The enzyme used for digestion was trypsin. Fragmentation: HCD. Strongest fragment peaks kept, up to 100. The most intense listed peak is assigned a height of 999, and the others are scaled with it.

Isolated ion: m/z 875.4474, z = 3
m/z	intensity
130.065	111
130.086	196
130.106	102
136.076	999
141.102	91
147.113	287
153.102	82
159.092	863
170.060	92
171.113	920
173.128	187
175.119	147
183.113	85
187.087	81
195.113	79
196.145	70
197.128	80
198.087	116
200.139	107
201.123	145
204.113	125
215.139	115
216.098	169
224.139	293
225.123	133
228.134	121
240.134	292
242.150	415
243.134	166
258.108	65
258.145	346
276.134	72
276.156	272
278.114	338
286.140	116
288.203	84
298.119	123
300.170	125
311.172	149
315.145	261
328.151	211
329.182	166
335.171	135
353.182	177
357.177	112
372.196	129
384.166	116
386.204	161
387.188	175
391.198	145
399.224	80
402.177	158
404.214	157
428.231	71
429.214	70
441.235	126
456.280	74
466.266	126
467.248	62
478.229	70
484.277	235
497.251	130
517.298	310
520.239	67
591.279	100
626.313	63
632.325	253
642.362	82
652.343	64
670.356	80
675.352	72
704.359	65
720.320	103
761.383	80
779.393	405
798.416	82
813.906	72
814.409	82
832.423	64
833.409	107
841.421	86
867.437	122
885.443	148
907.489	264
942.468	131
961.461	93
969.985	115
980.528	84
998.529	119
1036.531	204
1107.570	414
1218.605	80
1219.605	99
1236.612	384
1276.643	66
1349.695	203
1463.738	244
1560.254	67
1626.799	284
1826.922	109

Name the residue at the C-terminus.
K, that is, lysine.

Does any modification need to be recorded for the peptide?
Yep: acetylation on the N-terminus.

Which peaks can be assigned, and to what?
- 147.113: y1 +K
- 276.156: y2 +E
- 404.214: y3 +Q
- 517.298: y4 +L
- 632.325: y5 +D
- 779.393: y6 +F
- 907.489: y7 +K
- 1036.531: y8 +E
- 1107.570: y9 +A
- 1236.612: y10 +E
- 1349.695: y11 +L
- 675.352: y11++
- 1463.738: y12 +N
- 1626.799: y13 +Y
- 813.906: y13++
- 1826.922: y15 +SI
- 242.150: b2 +(+42.01)-AK
- 484.277: b4 +EL
- 670.356: b5 +W
- 798.416: b6 +Q
- 885.443: b7 +S
- 998.529: b8 +I
- 130.086: y1-NH3
- 258.145: y2-H2O
- 386.204: y3-H2O
- 387.188: y3-NH3
- 761.383: y6-H2O
- 1218.605: y10-H2O
- 224.139: b2-H2O
- 225.123: b2-NH3
- 353.182: b3-H2O
- 466.266: b4-H2O
- 467.248: b4-NH3
- 652.343: b5-H2O
- 391.198: b6-NH3++
- 867.437: b7-H2O
- 980.528: b8-H2O
- 456.280: a4
- 642.362: a5
- 173.128: internal-SI-CO
- 183.113: internal-SI-H2O
- 198.087: internal-QS-H2O
- 200.139: internal-NL-CO
- 201.123: internal-SI
- 215.139: internal-EL-CO
- 216.098: internal-QS
- 228.134: internal-NL
- 243.134: internal-EL
- 258.108: internal-QE
- 278.114: internal-YN
- 300.170: internal-LW
- 311.172: internal-QSI-H2O
- 315.145: internal-WQ
- 329.182: internal-QSI
- 357.177: internal-NLE
- 384.166: internal-WQS-H2O
- 402.177: internal-WQS
- 428.231: internal-LWQ
- 429.214: internal-ELW
- 478.229: internal-SIYN
- 520.239: internal-YNLE
- 136.076: Imm-Y
- 159.092: Imm-W
- 814.409: y13++ isotope
- 1219.605: y10-H2O isotope

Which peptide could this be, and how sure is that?
#1 (+42.01)-AKELWQSIYNLEAEKFDLQEK [99%]

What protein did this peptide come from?
Troponin T, cardiac muscle (TNNT2, P45379), residues 243 to 263.

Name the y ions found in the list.
y1, y2, y3, y4, y5, y6, y7, y8, y9, y10, y11, y12, y13 and y15.